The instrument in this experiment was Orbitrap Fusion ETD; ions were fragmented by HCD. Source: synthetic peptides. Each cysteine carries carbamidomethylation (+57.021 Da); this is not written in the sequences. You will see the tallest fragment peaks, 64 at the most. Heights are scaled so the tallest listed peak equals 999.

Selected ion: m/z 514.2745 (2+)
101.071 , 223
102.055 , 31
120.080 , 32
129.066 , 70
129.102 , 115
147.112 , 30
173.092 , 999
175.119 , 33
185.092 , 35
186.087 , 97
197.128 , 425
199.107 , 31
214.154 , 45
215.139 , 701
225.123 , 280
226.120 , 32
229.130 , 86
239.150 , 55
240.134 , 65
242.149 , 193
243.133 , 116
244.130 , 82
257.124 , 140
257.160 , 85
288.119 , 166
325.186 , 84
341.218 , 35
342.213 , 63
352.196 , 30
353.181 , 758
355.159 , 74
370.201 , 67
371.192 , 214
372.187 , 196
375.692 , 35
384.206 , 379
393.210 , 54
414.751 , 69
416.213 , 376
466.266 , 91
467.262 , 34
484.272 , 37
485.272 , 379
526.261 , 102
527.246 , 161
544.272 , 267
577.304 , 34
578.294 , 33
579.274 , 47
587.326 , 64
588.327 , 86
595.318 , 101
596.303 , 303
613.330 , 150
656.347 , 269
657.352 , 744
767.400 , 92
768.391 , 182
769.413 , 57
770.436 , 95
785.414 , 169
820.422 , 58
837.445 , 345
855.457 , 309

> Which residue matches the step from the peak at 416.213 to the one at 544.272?
The gap is 128.059, which matches glutamine (Q), residue mass 128.059.

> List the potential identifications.
EIQLQKDPG, 0.99

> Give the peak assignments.
y_2 173.092, y_3 288.119, y_4 416.213, y_5 544.272, y_6 657.352, y_7 785.414, y_7++ 393.210, b_2 243.133, b_3 371.192, b_4 484.272, b_7 855.457, y_5-H2O 526.261, y_5-NH3 527.246, y_7-H2O 767.400, y_7-NH3 768.391, y_7-H2O++ 384.206, b_2-H2O 225.123, b_3-H2O 353.181, b_4-H2O 466.266, b_7-H2O 837.445, a_1 102.055, a_2 215.139, IQ-CO internal 214.154, IQ internal 242.149, KD internal 244.130, QK internal 257.160, QKD internal 372.187, LQKD internal 485.272, Imm-Q 101.071, b_4-H2O isotope 467.262